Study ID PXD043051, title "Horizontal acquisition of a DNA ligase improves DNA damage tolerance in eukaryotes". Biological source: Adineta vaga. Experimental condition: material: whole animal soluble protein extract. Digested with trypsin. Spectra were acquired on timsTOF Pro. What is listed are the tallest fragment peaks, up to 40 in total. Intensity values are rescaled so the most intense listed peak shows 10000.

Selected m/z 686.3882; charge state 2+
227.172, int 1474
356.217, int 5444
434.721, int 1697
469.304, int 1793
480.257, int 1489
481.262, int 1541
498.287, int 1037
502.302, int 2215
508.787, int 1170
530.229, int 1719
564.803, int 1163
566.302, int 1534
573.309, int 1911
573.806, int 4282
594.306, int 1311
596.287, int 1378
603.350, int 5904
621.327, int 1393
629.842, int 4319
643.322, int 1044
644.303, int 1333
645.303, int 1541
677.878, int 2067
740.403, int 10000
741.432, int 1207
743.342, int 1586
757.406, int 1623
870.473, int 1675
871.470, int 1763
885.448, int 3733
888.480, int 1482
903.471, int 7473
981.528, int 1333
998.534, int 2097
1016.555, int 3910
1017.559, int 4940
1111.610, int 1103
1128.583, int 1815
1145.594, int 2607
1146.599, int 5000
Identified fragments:
m/z 502.302: y4+
m/z 603.350: y5+ +T
m/z 740.403: y6+ +H
m/z 903.471: y7+ +Y
m/z 1016.555: y8+ +L
m/z 508.787: y8++
m/z 1145.594: y9+ +E
m/z 573.309: y9++
m/z 629.842: y10++ +L
m/z 227.172: b2+ +IL
m/z 356.217: b3+ +E
m/z 469.304: b4+ +L
m/z 870.473: b7+ +YHT
m/z 998.534: b8+ +Q
m/z 1111.610: b9+ +L
m/z 885.448: y7-H2O+
m/z 1128.583: y9-NH3+
m/z 621.327: y10-NH3++
m/z 677.878: precursor-NH3++
m/z 480.257: internal HTQL
m/z 871.470: b7+ M+1
m/z 1017.559: y8+ M+1
Potential peptides: {"ILELYHTQLNK": "99%"}
Elemental formula: C63H102N16O18; Theoretical neutral mass: 1370.7558 Da; Share of listed intensity explained: 69%; Bonds covered: 9 of 10; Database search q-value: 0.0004; Precursor neutral mass: 1370.762 Da; Order not shown by the fragments: N10-K11